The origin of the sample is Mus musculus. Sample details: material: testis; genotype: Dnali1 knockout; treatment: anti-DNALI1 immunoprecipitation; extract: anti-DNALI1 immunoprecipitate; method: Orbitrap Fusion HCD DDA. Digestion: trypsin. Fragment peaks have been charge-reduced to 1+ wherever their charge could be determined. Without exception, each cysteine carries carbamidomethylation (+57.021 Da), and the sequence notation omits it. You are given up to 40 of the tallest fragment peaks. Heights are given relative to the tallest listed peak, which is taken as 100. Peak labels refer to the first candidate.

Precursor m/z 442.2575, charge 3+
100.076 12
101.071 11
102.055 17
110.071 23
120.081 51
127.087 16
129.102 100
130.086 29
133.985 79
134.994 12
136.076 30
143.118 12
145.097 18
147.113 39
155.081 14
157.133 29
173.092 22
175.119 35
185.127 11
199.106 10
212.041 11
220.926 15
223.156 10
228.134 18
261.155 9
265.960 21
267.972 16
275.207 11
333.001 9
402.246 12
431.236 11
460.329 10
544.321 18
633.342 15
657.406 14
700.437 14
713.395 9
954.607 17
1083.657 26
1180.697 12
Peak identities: y(1) (147.113) | y(9) (954.607) | y(10) (1083.657) | y(11) (1180.697) | y(1)-H2O (129.102) | y(1)-NH3 (130.086) | imm(E) (102.055)
Interpretation: SGPELVRPGVSVK, 90%
Chemical formula: C58H101N17O18
Calculated mass: 1323.7510 Da
Residues whose order the peaks leave open: S1-G2, L5-V12